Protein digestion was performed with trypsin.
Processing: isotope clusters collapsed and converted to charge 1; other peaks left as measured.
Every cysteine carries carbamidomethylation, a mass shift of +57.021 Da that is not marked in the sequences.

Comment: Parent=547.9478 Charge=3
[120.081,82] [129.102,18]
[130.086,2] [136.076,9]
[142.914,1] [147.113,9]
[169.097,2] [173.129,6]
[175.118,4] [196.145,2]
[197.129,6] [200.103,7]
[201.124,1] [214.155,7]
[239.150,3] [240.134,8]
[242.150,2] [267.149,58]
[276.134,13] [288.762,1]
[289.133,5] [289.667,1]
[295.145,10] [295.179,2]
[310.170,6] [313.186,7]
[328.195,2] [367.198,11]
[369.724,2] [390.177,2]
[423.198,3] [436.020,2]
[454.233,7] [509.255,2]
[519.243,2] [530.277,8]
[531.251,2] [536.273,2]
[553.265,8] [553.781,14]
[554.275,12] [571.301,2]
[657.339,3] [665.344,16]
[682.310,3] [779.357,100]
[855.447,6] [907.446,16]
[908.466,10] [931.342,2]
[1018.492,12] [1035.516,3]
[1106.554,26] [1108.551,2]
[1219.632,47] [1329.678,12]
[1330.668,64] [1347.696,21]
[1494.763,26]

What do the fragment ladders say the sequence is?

Charge 3+ and m/z 547.9478 put the neutral mass of the precursor at 1640.822 Da.

y series, read from the C-terminus, beginning at water plus a proton (19.018):
y1 147.113: +128.095 = K
y2 310.170: +163.057 = Y
y3 367.198: +57.028 = G
y ion 553.265: +186.067 = a gap that may be W, or A + D, or E + G (this step gives no order)
y ion 682.310: +129.045 = E
y ion 779.357: +97.047 = P
y ion 907.446: +128.089 = K
y ion 1035.516: +128.070 = Q
y ion 1106.554: +71.038 = A
y ion 1219.632: +113.078 = L/I
y ion 1347.696: +128.064 = Q
y ion 1494.763: +147.067 = F
How far from the last y ion to MH+? 147.07 = F

The b ladder begins at 1.007 (a proton) and is read from the N-terminus:
b2 295.145: +294.138 = a gap consistent with F + F
b3 423.198: +128.053 = Q

Putting the steps together: FFQLAQKPE<gap 186.067>GYK. This is not a full sequence. L = Leu or Ile.

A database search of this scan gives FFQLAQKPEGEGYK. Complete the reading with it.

186.067 Da is GE, whose residues add up to 186.064.
Its calculated mass is 1640.820 Da, and the precursor gives 1640.822.

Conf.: very high, 99%
Assigned peaks: y7 779.36, imm. F 120.08, y12-NH3 1330.67, a2 267.15, y11 1219.63, y13 1494.76, y10 1106.55, y12 1347.70, y1-H2O 129.10, y12-H2O^2+ 665.34, y8 907.45, y10^2+ 553.78, internal FQ 276.13, y9-NH3 1018.49, y12-H2O 1329.68, y3 367.20, b2 295.15, imm. Y 136.08, y1 147.11, y5 553.27, internal AQ 200.10, internal QLA 313.19, y8^2+ 454.23, internal QL-CO 214.16, y2 310.17, y9 1035.52, y6 682.31, b3 423.20, y7^2+ 390.18, internal QL 242.15, y1-NH3 130.09, y9-H2O^2+ 509.26